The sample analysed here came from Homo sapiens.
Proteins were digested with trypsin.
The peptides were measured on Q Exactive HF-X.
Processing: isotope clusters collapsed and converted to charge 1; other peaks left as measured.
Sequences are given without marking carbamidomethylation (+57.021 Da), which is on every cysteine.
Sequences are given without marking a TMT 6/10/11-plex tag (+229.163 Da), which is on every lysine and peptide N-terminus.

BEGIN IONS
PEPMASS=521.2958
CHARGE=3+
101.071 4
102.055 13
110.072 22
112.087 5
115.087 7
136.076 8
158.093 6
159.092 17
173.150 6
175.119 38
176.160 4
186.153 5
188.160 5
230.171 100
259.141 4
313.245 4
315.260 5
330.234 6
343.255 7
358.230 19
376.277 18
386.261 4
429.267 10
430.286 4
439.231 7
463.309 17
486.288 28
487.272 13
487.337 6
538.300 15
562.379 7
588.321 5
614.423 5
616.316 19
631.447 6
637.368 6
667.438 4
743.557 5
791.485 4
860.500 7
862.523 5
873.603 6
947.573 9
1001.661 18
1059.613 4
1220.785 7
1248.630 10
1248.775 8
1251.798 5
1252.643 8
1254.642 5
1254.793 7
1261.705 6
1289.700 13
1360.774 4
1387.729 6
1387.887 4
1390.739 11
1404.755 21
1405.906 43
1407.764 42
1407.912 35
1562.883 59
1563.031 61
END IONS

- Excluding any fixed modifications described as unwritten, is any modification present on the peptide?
  No, none to report.

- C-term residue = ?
  Arginine (R).

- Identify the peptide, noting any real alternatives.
  QEEWEKVR
Assignment confidence: almost certain, 98%

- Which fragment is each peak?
  101.07 immonium Q; 102.06 immonium E; 112.09 immonium R-NH3; 158.09 y1-NH3; 159.09 immonium W; 175.12 y1; 230.17 cleaved tag; 330.23 a1; 358.23 b1; 487.27 b2; 588.32 a3; 614.42 y3-NH3; 616.32 b3; 631.45 y3

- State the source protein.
  PSME3-interacting protein (PSME3IP1, Q9GZU8), residues 29 to 36.